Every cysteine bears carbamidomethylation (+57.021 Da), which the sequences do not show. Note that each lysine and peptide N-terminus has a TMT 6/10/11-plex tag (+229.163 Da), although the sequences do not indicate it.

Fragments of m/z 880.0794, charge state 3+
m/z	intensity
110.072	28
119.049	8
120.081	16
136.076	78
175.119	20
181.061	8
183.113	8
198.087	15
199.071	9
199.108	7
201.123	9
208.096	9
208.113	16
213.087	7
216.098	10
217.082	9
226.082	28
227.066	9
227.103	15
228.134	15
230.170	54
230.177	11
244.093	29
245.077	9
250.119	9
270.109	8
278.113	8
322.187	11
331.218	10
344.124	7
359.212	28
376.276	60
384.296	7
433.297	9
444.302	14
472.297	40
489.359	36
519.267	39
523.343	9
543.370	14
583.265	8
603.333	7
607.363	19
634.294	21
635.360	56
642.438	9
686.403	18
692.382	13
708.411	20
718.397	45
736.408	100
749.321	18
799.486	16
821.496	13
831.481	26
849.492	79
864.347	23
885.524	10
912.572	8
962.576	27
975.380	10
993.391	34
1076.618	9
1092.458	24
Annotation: 120.081 F immonium | 136.076 Y immonium | 175.119 y1 | 216.098 internal NE-CO | 217.082 internal ED-CO | 226.082 internal NE-H2O | 227.066 internal ED-H2O | 228.134 internal LN | 230.170 whole tag | 244.093 internal NE | 245.077 internal ED | 250.119 internal NY-CO | 278.113 internal NY | 322.187 y2 | 331.218 a1 | 359.212 b1 | 444.302 a2 | 472.297 b2 | 519.267 y4-CH4SO | 583.265 y4 | 607.363 a3 | 634.294 y5-CH4SO | 635.360 b3 | 708.411 a4 | 718.397 b4-H2O | 736.408 b4 | 749.321 y6-CH4SO | 821.496 a5 | 831.481 b5-H2O | 849.492 b5 | 864.347 y7-CH4SO | 962.576 b6 | 993.391 y8-CH4SO | 1076.618 b7 | 1092.458 y9-CH4SO
Ranking:
1) ELYTLLNENYVEDDDNM(+15.99)FR, probability 0.99
Formula: C112[13C]4H173N26[15N]O41S
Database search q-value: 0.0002
Measured neutral mass: 2637.216 Da

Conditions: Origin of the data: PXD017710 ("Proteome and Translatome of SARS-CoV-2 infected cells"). Sample: Homo sapiens. Recorded for this sample: run type: fraction series; material: cells; fraction: 3. The digesting enzyme was trypsin. For these measurements the instrument was Q Exactive HF and fragmentation was done by HCD.